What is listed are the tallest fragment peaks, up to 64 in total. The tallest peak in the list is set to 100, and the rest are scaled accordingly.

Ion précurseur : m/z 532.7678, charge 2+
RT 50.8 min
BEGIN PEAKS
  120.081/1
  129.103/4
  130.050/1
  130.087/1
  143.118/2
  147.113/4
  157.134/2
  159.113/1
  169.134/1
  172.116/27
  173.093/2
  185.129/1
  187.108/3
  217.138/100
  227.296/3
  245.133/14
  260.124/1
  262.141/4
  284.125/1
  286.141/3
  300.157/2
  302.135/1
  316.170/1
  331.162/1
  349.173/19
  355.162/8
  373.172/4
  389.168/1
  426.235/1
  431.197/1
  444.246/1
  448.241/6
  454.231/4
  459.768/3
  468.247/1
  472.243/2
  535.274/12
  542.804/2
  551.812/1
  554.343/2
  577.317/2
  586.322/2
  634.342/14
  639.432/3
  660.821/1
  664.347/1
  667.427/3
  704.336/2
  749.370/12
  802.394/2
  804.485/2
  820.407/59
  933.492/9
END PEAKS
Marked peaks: 147.113: y1 +K; 262.141: y2 +D; 349.173: y3 +S; 448.241: y4 +V; 535.274: y5 +S; 634.342: y6 +V; 749.370: y7 +D; 820.407: y8 +A; 933.492: y9 +I; 245.133: b2 +MI; 316.170: b3 +A; 431.197: b4 +D; 129.103: y1-H2O; 130.087: y1-NH3; 331.162: y3-H2O; 802.394: y8-H2O; 217.138: a2; 157.134: int IA-CO; 159.113: int VS-CO; 185.129: int IA; 187.108: int VS; 284.125: int DVS-H2O; 286.141: int ADV; 300.157: int IAD; 302.135: int DVS; 373.172: int ADVS; 389.168: int SVSD
Matches:
1. MIADVSVSDK - 99%
Mods: none
Mass error: -0.9 ppm
Share of listed intensity explained: 78%
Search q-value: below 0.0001
Observed mass: 1063.521 Da

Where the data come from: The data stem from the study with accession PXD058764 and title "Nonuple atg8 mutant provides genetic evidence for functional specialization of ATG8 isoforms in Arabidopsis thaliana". The specimen is from Arabidopsis thaliana. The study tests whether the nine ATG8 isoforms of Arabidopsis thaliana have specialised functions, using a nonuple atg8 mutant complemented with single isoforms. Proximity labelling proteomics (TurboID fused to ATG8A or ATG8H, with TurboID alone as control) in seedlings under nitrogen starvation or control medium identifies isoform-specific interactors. Enzymatic digestion was performed using trypsin. Instrument used: Orbitrap Exploris 480. Fragmentation used: HCD.